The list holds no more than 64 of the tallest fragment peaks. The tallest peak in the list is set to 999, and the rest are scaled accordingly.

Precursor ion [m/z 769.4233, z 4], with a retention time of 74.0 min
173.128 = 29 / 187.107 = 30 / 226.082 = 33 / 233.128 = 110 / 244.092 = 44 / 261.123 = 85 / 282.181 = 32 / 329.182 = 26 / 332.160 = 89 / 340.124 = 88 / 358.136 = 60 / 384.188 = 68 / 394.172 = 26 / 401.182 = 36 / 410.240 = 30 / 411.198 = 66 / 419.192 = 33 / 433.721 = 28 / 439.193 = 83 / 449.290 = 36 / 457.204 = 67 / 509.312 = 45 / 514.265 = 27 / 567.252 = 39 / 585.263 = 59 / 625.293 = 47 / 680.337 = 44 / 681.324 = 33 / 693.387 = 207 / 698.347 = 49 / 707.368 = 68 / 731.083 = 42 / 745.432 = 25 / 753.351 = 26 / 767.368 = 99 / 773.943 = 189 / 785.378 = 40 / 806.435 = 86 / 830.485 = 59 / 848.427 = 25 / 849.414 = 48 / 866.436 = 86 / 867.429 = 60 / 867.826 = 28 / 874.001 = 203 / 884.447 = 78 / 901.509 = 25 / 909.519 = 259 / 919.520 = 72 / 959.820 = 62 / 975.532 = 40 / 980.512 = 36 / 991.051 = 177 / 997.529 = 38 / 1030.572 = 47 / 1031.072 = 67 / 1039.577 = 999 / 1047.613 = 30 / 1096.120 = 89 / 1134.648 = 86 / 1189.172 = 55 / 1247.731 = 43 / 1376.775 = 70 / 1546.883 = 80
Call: ENNVQISVLPYASIGIEISKIVSTRESK
Confidence: confident, 99%
PTMs: none; Calculated monoisotopic mass: 3073.6659 Da; Precursor error: -0.6 ppm; Intensity explained: 84%; Observed mass: 3073.664 Da
Explained peaks: 1039.577 y19^2, 909.519 y17^2, 693.387 y19^3, 874.001 y16^2, 773.943 y14^2, 991.051 y18^2, 233.128 internal-PY-CO, 767.368 b7-H2O, 332.160 internal-PYA, 1096.120 y20^2, 340.124 b3-H2O, 866.436 b8-H2O, 806.435 y7, 1134.648 y10, 261.123 internal-PY, 439.193 b4-H2O, 1546.883 y14, 884.447 b8, 919.520 y8, 1376.775 y12, 707.368 y6, 1031.072 y19-NH3^2, 457.204 b4, 358.136 b3, 830.485 y15^2, 585.263 b5, 1189.172 y22^2, 698.347 b6, 680.337 b6-H2O, 244.092 b2, 1247.731 y11, 731.083 y20^3, 785.378 b7, 567.252 b5-H2O, 997.529 b9, 980.512 b9-NH3, 226.082 b2-H2O, 419.192 internal-PYAS, 681.324 b6-NH3, 187.107 internal-SV, 1047.613 y9, 329.182 internal-QIS, 901.509 y8-H2O, 745.432 y13^2

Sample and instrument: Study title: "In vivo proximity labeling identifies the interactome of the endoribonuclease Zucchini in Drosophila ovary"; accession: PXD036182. organism=Drosophila melanogaster. Ovaries lysed in SDS, acetone precipitated, urea denatured, reduced, alkylated, trypsin digested; biotinylated peptides enriched on streptavidin beads and eluted with acetonitrile/TFA; label-free LC-MS/MS on Orbitrap Eclipse. Enzymatic digestion was performed using trypsin. The instrument in this experiment was Orbitrap Eclipse; ions were fragmented by HCD.